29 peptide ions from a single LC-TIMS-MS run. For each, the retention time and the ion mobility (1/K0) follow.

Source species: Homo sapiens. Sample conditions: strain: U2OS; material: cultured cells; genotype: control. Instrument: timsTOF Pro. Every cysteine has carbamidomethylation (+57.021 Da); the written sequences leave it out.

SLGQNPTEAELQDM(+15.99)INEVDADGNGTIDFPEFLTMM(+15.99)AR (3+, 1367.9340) RT 36.2 min; 1/K0 = 1.242
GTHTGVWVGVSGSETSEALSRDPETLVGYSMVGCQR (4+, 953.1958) RT 25.8 min; 1/K0 = 1.177
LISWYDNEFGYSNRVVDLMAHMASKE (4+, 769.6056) RT 33.5 min; 1/K0 = 0.979
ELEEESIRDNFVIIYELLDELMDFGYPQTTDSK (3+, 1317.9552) RT 47.0 min; 1/K0 = 1.213
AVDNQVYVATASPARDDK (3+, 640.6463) RT 11.7 min; 1/K0 = 0.931
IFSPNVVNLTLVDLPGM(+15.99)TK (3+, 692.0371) RT 32.3 min; 1/K0 = 0.968
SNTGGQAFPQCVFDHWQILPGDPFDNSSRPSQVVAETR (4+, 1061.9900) RT 32.4 min; 1/K0 = 1.070
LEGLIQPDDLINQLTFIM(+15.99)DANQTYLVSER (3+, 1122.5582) RT 40.3 min; 1/K0 = 1.122
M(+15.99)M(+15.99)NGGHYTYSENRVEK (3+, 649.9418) RT 5.1 min; 1/K0 = 0.903
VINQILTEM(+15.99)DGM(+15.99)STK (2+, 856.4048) RT 15.2 min; 1/K0 = 1.078
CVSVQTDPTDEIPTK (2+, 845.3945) RT 15.3 min; 1/K0 = 1.065
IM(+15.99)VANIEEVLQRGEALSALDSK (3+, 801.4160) RT 31.5 min; 1/K0 = 0.959
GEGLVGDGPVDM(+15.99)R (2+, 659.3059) RT 12.0 min; 1/K0 = 0.948
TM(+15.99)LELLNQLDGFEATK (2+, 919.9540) RT 28.8 min; 1/K0 = 1.138
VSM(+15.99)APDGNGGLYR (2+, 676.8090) RT 9.5 min; 1/K0 = 0.969
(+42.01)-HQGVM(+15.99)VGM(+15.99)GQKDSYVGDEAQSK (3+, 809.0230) RT 12.1 min; 1/K0 = 0.956
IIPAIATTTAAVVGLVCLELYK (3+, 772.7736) RT 46.2 min; 1/K0 = 1.044
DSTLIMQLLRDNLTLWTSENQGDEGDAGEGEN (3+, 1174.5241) RT 42.5 min; 1/K0 = 1.086
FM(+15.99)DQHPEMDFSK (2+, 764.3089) RT 12.9 min; 1/K0 = 1.024
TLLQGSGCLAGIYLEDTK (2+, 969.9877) RT 26.0 min; 1/K0 = 1.192
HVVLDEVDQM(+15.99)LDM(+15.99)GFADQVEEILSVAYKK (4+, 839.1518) RT 38.9 min; 1/K0 = 1.025
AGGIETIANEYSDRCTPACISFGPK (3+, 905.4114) RT 23.6 min; 1/K0 = 1.003
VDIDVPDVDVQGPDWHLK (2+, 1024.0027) RT 25.8 min; 1/K0 = 1.194
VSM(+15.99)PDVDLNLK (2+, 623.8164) RT 17.2 min; 1/K0 = 0.928
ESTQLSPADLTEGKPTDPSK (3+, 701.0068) RT 15.6 min; 1/K0 = 0.926
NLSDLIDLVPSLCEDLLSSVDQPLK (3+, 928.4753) RT 45.8 min; 1/K0 = 1.025
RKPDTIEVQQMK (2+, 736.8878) RT 7.5 min; 1/K0 = 1.029
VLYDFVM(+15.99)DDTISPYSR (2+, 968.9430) RT 24.8 min; 1/K0 = 1.172
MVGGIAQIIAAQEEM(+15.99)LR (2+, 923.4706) RT 30.7 min; 1/K0 = 1.146